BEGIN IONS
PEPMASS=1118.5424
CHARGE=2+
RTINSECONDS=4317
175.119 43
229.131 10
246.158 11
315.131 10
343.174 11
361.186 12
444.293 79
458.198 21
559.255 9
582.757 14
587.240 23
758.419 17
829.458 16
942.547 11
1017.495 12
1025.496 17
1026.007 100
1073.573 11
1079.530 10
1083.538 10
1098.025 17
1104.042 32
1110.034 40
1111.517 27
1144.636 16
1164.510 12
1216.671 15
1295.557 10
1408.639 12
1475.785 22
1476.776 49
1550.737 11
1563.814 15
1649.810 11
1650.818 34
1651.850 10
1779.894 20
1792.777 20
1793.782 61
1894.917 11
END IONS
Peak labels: y1 = 175.119 | y2 = 246.158 | y4 = 444.293 | y7 = 758.419 | y8 = 829.458 | y9 = 942.547 | y10 = 1073.573 | y11 = 1144.636 | y14 = 1475.785 | y16 = 1649.810 | y19++ = 1025.496 | b3 = 343.174 | b4 = 458.198 | b5 = 587.240 | b17 = 1792.777 | y2-NH3 = 229.131 | parent-NH3++ = 1110.034 | internal AQD = 315.131
Peptide matches:
* ADRDESSPYAAMLAAQDVVAR, probability 90%
PTMs: none
Molecular formula: C93H150N28O34S
Calculated monoisotopic mass: 2235.0590 Da
Precursor mass error: +5.0 ppm
Intensity explained: 44%
Backbone bonds with an ion: 13 of 20
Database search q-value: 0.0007
Neutral mass: 2235.070 Da

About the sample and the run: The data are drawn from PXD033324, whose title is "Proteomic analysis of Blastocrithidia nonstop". Recorded for this sample: organism: Blastocrithidia nonstop; strain: p57; material: cells; extract: tryptic peptides (FASP). Peptides were produced with trypsin as the protease. Data were collected with HCD fragmentation on LTQ Orbitrap Elite.